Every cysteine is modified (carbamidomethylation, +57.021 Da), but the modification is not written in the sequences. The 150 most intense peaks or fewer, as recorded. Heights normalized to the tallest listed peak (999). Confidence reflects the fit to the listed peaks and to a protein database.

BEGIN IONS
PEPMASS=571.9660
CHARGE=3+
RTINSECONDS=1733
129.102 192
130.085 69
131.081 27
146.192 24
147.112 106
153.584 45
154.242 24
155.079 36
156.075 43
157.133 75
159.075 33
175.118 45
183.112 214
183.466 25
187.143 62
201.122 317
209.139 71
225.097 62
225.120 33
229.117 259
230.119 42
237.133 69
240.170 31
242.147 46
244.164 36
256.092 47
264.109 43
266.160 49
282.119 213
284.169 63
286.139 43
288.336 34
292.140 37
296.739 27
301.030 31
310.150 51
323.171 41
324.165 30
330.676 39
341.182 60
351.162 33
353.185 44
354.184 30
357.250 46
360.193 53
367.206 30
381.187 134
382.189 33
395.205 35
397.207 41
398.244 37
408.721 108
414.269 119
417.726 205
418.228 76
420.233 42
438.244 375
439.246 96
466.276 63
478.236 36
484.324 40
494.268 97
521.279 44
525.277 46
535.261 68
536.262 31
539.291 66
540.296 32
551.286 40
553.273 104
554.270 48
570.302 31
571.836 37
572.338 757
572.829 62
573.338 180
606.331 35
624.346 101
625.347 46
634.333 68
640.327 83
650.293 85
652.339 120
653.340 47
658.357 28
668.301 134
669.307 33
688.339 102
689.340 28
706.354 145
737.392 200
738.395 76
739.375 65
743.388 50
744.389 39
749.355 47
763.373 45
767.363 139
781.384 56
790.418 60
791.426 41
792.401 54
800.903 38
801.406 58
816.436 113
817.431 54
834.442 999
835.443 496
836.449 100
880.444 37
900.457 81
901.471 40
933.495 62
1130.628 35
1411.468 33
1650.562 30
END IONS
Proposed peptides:
  LDGTLGSHVPPTTPGHK (near certain, 99%)
PTMs: none
Elemental formula: C75H120N22O24
Calculated mass: 1712.8846 Da
Explained intensity: 53%
Protein match: Uncharacterized protein (NITMOv2_1109, A0A0K2G9C6)
Organism: Nitrospira moscoviensis
Assignments:
  834.442 y_8
  835.443 y_8 iso1
  438.244 y_4
  201.122 a_2
  229.117 b_2
  282.119 GSH internal
  417.726 y_8^2
  737.392 y_7
  129.102 y_1-H2O
  381.187 GSHV internal
  816.436 y_8-H2O
  408.721 y_8-H2O^2
  147.112 y_1
  836.449 y_8 iso2
  439.246 y_4 iso1
  738.395 y_7 iso1
  418.228 y_8^2 iso1
  209.139 HV-CO internal
  130.085 y_1-NH3
  237.133 HV internal
  539.291 y_5
  284.169 y_2
  225.097 SH internal
  801.406 y_16^2 iso1
  781.384 b_8
  792.401 y_16-NH3^2
  360.193 y_7-H2O^2
  743.388 y_15^2
  266.160 y_2-H2O
  763.373 b_8-H2O
  521.279 y_5-H2O
  286.139 b_3
  264.109 GSH-H2O internal
  230.119 b_2 iso1
  420.233 y_4-H2O
  397.207 PPTT internal
  800.903 y_16^2
  292.140 PGH internal
  880.444 b_9
  155.079 PG internal
  159.075 GT internal
  382.189 GSHV internal iso1
  540.296 y_5 iso1
  570.302 y_11-H2O^2
  324.165 y_3-NH3
  131.081 GT-CO internal

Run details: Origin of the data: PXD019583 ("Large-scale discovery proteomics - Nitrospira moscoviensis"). Taxon: Nitrospira moscoviensis. Digested with trypsin. Instrument = Q Exactive.